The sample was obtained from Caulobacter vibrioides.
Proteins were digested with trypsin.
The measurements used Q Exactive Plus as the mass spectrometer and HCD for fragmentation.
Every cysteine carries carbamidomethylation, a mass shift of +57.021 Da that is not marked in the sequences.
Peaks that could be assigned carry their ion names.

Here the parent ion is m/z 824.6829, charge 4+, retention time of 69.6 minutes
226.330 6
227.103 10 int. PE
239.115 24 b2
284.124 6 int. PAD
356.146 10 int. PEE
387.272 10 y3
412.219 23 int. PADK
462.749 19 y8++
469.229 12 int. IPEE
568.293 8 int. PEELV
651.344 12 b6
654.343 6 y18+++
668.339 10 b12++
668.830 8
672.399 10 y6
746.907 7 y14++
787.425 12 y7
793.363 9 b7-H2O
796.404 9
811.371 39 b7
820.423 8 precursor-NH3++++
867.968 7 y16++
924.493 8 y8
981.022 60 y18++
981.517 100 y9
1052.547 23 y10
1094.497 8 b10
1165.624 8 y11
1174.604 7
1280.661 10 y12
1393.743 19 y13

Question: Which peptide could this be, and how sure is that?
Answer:
  HTVELACPADKIPEELVIDLAGHDIGDVIR	99%